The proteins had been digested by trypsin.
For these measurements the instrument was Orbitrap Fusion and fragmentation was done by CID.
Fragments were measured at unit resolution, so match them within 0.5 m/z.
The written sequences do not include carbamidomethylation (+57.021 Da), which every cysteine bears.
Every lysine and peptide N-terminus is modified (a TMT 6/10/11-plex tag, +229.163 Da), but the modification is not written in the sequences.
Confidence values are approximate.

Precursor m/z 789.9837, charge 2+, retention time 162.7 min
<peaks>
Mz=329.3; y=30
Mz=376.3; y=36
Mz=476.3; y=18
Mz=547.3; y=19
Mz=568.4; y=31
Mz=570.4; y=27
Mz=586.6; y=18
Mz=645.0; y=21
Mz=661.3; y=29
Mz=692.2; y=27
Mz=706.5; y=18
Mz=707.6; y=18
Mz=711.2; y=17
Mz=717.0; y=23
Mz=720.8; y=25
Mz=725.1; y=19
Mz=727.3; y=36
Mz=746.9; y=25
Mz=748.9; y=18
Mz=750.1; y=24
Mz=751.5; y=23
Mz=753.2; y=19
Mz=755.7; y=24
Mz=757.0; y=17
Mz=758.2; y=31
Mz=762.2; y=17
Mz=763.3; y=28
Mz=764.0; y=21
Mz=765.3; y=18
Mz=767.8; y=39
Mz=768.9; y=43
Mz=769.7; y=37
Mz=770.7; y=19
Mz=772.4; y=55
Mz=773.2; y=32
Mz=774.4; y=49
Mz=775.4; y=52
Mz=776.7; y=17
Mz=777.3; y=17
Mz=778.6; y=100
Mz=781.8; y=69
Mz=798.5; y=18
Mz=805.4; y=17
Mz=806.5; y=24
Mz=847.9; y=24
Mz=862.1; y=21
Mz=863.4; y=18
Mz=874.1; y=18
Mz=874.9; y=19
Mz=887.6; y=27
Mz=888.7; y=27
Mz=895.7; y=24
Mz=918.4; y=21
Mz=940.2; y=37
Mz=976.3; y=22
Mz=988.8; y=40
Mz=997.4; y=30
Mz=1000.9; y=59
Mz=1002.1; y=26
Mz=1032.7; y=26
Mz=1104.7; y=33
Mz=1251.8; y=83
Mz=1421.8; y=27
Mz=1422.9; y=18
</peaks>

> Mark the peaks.
692.2 -> y5; 805.4 -> y6 +L; 918.4 -> y7 +I; 1032.7 -> y8 +N; 329.3 -> b1 +V; 476.3 -> b2 +F; 547.3 -> b3 +A; 661.3 -> b4 +N; 774.4 -> b5 +I; 887.6 -> b6 +L; 781.8 -> precursor-NH3++

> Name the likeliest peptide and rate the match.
{"VFANILLYIQR": 0.99}

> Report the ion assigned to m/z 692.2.
For m/z 692.2, the assignment is y5: the last 5 residues (LYIQR), charge 1+.

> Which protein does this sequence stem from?
Eukaryotic translation initiation factor 3 subunit L (EIF3L, Q9Y262), residues 335 to 345.